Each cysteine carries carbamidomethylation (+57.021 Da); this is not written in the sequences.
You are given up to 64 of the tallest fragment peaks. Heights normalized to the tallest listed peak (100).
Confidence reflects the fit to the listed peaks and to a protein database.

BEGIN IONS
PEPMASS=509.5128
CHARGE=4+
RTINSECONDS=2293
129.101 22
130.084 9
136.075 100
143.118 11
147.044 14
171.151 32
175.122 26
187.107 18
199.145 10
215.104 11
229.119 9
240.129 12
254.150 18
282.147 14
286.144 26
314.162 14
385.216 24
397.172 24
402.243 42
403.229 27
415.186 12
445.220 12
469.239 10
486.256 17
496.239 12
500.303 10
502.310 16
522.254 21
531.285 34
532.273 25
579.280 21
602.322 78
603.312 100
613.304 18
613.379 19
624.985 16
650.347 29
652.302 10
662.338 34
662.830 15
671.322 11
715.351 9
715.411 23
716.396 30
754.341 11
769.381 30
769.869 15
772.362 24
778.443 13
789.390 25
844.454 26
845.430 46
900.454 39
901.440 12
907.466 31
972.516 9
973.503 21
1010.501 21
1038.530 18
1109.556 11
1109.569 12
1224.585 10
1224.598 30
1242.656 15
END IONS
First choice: VVEGIDVVDAMEKKGSSSGK
Match confidence: 0.90
Modifications: none
Theoretical neutral mass: 2034.0303 Da
Precursor error: -4.0 ppm
Intensity explained: 24%
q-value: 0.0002
Measured neutral mass: 2034.022 Da
Order not fixed by the main ion series: E3-I5, D6-V7, M11-E12, G15-K20
Annotation: y6 522.25; y7 +K 650.35; y8 +K 778.44; y10 +ME 1038.53; y11 +A 1109.56; y12 +D 1224.59; y13^2+ +V 662.34; y15^2+ +DV 769.38; b2 +VV 199.15; y1-18 129.10; y1-17 130.08; y2-17 187.11; y17-18^2+ 845.43; b18-18^2+ 907.47; a2 171.15; int(EGID) 415.19

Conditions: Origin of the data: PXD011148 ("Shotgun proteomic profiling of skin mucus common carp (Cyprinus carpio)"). The material is from Cyprinus carpio. Experimental condition: material: skin mucus; treatment: non-exposed control; group: non-exposed control. Cleaved with trypsin. Mass spectrometer: TripleTOF 5600.